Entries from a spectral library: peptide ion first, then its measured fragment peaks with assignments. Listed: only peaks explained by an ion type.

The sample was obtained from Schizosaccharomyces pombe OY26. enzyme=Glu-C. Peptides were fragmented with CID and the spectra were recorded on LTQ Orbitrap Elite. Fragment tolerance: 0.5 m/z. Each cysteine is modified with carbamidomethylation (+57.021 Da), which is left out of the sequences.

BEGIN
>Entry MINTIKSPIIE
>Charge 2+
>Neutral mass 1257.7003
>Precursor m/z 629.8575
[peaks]
217.0 / 17.7 a2
245.0 / 12.3 b2
261.1 / 34.1 y2
442.2 / 12.8 b4-H2O
460.2 / 14.3 b4
471.3 / 12.6 y4
498.9 / 16.7 y9-H2O²⁺
555.3 / 30.0 b5-H2O
556.5 / 35.3 b10²⁺
558.3 / 15.6 y5
573.2 / 21.3 b5
686.4 / 70.2 y6
687.5 / 20.2 y6+i
788.4 / 13.2 b7
799.5 / 26.7 y7
800.6 / 8.4 y7+i
867.5 / 8.7 b8-H2O
900.5 / 9.9 y8
980.4 / 16.6 b9-H2O
998.5 / 100.0 b9
999.5 / 55.4 b9+i
1014.5 / 36.6 y9
1015.6 / 9.1 y9+i
1111.6 / 32.0 b10
1112.6 / 23.4 b10+i
END
How sure: confident, 99%

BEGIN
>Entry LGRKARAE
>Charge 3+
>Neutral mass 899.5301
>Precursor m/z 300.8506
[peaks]
365.8 / 2.2 y6²⁺
377.4 / 3.3 b7²⁺
386.1 / 21.4 y7-NH3²⁺
394.4 / 100.0 y7²⁺
END
How sure: confident, 99%